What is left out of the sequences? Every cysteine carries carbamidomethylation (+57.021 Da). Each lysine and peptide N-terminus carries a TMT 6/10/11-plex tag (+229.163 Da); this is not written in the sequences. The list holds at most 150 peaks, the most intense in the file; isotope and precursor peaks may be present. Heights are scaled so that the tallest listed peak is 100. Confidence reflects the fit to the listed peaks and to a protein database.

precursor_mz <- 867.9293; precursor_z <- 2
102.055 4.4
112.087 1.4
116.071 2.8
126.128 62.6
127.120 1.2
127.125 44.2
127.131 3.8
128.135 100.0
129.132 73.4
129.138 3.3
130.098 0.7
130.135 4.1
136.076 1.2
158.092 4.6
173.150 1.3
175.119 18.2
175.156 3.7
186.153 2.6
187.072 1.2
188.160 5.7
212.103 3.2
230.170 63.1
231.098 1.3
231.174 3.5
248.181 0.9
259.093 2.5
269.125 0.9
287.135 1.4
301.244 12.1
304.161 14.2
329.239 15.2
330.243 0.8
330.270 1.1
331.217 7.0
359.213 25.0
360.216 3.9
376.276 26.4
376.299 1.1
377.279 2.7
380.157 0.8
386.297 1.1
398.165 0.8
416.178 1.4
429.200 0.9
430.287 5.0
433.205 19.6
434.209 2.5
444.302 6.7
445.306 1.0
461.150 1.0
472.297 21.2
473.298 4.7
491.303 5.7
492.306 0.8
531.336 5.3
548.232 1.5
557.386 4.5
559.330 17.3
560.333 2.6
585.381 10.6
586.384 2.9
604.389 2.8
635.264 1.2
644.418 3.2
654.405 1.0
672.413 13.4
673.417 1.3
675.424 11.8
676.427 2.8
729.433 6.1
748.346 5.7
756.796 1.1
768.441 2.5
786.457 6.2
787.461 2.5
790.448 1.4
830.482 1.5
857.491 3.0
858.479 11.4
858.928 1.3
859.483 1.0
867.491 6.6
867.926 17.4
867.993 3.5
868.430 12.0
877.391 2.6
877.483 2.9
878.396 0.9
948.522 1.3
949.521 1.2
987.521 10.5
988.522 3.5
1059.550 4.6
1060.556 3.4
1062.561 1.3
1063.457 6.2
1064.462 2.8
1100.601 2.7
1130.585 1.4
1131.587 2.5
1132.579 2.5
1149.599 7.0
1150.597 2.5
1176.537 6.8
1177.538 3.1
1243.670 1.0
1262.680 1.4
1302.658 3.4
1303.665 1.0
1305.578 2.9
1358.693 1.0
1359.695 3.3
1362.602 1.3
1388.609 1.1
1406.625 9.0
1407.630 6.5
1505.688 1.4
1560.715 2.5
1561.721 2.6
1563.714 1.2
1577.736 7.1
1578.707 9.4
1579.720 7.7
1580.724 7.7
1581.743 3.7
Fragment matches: 175.119 y1+ | 304.161 y2+ | 433.205 y3+ | 548.232 y4+ | 635.264 y5+ | 748.346 y6+ | 877.391 y7+ | 1063.457 y9+ | 1176.537 y10+ | 1305.578 y11+ | 1406.625 y12+ | 329.239 b1+ | 430.287 b2+ | 559.330 b3+ | 672.413 b4+ | 729.433 b5+ | 858.479 b6+ | 987.521 b7+ | 1100.601 b8+ | 1302.658 b10+ | 158.092 y1-NH3+ | 287.135 y2-NH3+ | 416.178 y3-NH3+ | 1388.609 y12-H2O+ | 654.405 b4-H2O+ | 301.244 a1+ | 531.336 a3+ | 644.418 a4+ | 830.482 a6+ | 858.928 p-H2O++ | 187.072 int. GE | 231.098 int. TE | 259.093 int. EE | 429.200 int. ELGE | 461.150 int. SDEE | 102.055 imm. E | 112.087 imm. R-NH3 | 230.170 cleaved tag | 126.128 tag reporter | 127.120 tag reporter | 127.125 tag reporter | 127.131 tag reporter | 128.135 tag reporter | 129.132 tag reporter | 129.138 tag reporter | 130.135 tag reporter | 231.174 cleaved tag M+1 | 330.243 b1+ M+1 | 434.209 y3+ M+1 | 560.333 b3+ M+1 | 673.417 b4+ M+1 | 859.483 b6+ M+1 | 878.396 y7+ M+1 | 988.522 b7+ M+1 | 1064.462 y9+ M+1 | 1177.538 y10+ M+1 | 1303.665 b10+ M+1 | 1407.630 y12+ M+1
Assignment: VTELGEELSDEER, almost certain, 99%
Modified residues: only the fixed ones
Theoretical neutral mass: 1733.8522 Da
Error: -4.7 ppm
Bond coverage: 12 of 12

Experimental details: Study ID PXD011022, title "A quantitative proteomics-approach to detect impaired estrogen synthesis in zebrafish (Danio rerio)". The specimen is from Danio rerio. Conditions of this sample: material: testis; time: 21 days exposure. Digested with trypsin. Measurements were performed with Q Exactive as the instrument.